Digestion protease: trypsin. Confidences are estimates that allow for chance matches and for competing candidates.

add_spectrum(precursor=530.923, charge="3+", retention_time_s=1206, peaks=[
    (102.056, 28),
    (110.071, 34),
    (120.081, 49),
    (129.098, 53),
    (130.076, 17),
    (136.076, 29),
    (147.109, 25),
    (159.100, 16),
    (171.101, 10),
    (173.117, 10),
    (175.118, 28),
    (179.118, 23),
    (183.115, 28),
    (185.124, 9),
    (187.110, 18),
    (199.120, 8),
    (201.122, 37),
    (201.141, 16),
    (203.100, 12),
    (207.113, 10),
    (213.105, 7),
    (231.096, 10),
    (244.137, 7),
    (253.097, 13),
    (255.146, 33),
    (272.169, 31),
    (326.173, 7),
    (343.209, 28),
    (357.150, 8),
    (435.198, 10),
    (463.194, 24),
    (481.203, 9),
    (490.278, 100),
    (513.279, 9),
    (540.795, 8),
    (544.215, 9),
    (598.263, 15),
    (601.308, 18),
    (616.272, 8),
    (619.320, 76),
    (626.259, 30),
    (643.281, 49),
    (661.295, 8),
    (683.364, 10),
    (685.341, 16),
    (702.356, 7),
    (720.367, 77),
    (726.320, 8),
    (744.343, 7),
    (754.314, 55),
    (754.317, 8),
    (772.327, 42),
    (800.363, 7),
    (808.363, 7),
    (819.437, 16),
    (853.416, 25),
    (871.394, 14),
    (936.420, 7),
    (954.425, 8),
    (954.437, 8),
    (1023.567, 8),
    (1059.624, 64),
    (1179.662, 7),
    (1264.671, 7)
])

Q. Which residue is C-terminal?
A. R (arginine).

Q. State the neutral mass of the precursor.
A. Neutral mass: 1589.747 Da; formula: (m/z − 1.00728) × 3.

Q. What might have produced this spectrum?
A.
1. EVDHYQVTEFAPR [0.99]

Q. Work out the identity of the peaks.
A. a1 = 102.056, immonium H = 110.071, immonium F = 120.081, immonium Y = 136.076, y1 = 175.118, a2 = 201.122, TE internal = 231.096, y2-NH3 = 255.146, y2 = 272.169, y3 = 343.209, b4-H2O = 463.194, b4 = 481.203, y4 = 490.278, DHYQ internal = 544.215, y5-H2O = 601.308, b10-NH3^2 = 616.272, y5 = 619.320, b5-H2O = 626.259, y6-H2O = 702.356, y6 = 720.367, b6-H2O = 754.314, b6 = 772.327, y7 = 819.437, b7 = 871.394, b8-H2O = 954.437

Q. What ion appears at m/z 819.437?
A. Assignment for m/z 819.437: y7, i.e. the last 7 residues (VTEFAPR), charge 1+.